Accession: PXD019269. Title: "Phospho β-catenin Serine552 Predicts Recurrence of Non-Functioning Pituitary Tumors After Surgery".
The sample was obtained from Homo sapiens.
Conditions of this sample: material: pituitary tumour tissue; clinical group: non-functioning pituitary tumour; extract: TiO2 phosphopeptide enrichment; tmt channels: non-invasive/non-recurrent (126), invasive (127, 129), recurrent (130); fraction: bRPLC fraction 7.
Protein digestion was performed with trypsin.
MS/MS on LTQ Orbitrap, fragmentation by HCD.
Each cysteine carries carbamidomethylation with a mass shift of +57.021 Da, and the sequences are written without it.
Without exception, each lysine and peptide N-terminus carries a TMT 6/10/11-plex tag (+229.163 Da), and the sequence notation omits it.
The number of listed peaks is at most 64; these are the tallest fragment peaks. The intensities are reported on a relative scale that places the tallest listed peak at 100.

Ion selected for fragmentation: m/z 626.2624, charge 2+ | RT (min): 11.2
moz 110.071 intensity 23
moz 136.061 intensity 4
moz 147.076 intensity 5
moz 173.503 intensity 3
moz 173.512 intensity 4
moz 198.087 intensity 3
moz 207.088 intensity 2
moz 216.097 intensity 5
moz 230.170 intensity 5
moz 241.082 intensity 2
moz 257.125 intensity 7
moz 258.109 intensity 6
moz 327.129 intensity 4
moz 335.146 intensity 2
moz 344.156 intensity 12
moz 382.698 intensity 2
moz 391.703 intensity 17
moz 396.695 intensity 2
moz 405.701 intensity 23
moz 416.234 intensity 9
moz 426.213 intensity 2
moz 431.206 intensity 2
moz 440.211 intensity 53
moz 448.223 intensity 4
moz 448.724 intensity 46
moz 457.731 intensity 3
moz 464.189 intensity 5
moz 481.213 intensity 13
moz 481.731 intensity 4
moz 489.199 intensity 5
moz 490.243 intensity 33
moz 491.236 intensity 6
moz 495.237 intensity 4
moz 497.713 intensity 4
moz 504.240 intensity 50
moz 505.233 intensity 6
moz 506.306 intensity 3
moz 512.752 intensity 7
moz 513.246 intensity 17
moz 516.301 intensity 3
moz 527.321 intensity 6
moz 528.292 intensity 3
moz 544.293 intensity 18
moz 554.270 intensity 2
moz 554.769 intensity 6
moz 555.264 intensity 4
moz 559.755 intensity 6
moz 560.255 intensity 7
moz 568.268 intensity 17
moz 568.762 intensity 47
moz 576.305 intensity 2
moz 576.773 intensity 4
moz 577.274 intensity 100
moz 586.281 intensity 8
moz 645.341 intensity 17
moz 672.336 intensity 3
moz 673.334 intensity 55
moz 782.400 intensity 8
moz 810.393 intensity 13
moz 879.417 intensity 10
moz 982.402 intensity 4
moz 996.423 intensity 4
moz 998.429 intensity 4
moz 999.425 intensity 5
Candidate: GEQEHS[Phospho]QQ - secure, 99%
Theoretical neutral mass: 1250.5132 Da
Mass error: -2.3 ppm
Share of listed intensity explained: 57%
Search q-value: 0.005
Neutral mass: 1250.510 Da
Fragment annotation: precursor-H3PO4++ (577.274); b_4 (673.334); b_6-H3PO4++ (440.211); b_7-H3PO4++ (504.240); b_5++ (405.701); immonium H (110.071); b_3 (544.293); a_4 (645.341); b_5 (810.393); y_4-H3PO4 (481.213); y_3-H3PO4 (344.156); b_6-H3PO4 (879.417); b_2 (416.234); a_5 (782.400); y_2-H2O (257.125); y_2-NH3 (258.109); y_1 (147.076); b_6++ (489.199); cleaved tag (230.170); a_3 (516.301); b_5-H2O++ (396.695)